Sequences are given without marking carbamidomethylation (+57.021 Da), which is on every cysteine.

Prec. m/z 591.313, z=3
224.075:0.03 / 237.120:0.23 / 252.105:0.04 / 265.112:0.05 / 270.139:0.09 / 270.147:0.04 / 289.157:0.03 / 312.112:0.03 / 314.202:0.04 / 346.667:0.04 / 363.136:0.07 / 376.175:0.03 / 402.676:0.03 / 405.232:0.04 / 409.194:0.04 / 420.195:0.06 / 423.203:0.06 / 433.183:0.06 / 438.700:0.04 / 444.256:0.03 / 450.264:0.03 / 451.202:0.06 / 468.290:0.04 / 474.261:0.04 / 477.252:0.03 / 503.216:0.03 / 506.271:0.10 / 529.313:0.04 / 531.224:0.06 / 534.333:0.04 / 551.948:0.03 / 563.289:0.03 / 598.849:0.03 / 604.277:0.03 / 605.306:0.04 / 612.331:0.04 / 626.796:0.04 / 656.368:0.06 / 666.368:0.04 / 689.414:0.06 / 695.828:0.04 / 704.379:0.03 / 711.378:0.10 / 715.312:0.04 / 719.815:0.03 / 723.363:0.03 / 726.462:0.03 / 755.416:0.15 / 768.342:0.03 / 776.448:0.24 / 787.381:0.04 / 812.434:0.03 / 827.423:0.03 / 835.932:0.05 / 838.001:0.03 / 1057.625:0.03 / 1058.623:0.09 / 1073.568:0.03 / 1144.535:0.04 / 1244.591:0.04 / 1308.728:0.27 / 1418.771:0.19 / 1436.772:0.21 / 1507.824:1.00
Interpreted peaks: 237.120 [a(2)] | 503.216 [b(5)-H2O] | 529.313 [y(11)(2+)] | 689.414 [y(7)] | 715.312 [b(7)] | 776.448 [y(8)] | 827.423 [y(17)-NH3(2+)] | 835.932 [y(17)(2+)] | 1057.625 [y(11)] | 1308.728 [y(14)] | 1418.771 [y(15)-H2O] | 1436.772 [y(15)] | 1507.824 [y(16)]
Top candidate: TYAQGGHPALSGVSLSVK
ID confidence: probable
Modified residues: none; Formula: C78H126N22O25; Calculated monoisotopic mass: 1770.9264 Da; Protein match: Methionine import ATP-binding protein MetN (metN, Q9A502); Protein positions: 10-27; Precursor neutral mass: 1770.917 Da

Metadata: Derived from Caulobacter vibrioides NA1000. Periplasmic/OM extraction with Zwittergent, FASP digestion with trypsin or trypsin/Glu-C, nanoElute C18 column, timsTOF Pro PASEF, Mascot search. Sample conditions: strain: NA1000; medium: PYE. The protease here was trypsin. MS/MS acquired on timsTOF Pro.